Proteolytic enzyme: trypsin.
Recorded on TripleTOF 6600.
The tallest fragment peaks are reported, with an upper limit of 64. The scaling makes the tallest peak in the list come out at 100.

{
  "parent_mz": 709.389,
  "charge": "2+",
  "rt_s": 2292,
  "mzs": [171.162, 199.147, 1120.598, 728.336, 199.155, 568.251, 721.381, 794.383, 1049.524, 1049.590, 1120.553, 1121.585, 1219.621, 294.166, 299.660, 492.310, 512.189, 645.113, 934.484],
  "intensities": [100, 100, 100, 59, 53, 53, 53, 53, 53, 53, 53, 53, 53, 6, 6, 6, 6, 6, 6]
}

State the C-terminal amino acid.
The residue is lysine (K).

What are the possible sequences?
#1 VVVADNVNDVVFK | confident

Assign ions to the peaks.
ion	m/z
b2	199.147
y4	492.310
y6	721.381
b8-NH3	794.383
y8	934.484
y9	1049.524
y10	1120.553
y11	1219.621

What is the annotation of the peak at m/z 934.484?
m/z 934.484 is due to y8, that is, the last 8 residues (NVNDVVFK), charge 1+.

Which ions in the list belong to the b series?
b2.

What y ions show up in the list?
y4, y6, y8, y9, y10 and y11.